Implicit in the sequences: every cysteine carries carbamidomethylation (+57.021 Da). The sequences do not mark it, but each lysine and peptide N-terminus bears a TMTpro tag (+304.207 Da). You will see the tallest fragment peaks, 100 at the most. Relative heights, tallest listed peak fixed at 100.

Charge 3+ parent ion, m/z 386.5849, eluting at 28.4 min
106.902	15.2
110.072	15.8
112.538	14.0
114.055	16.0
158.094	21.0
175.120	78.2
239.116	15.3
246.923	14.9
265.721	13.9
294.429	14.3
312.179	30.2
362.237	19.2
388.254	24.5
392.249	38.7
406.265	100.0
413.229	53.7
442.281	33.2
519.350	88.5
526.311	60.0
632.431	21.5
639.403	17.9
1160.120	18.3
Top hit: TLLLTHR
Estimated confidence: 70%
Lower-ranked matches: TILLTHR 25%
These differ only by I and L, which have the same mass.
Annotated peaks under the best match:
Imm-H	110.072
y(1)-NH3	158.094
y(1)	175.120
internal-TH	239.116
y(2)	312.179
b(1)	406.265
y(3)	413.229
b(2)	519.350
y(4)	526.311
b(3)	632.431
y(5)	639.403

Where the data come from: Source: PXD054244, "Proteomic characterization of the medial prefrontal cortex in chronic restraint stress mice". Material from Mus musculus was analysed. Experimental condition: material: medial prefrontal cortex. Proteins were proteolysed with trypsin. Mass spectrometer used: Orbitrap Fusion Lumos.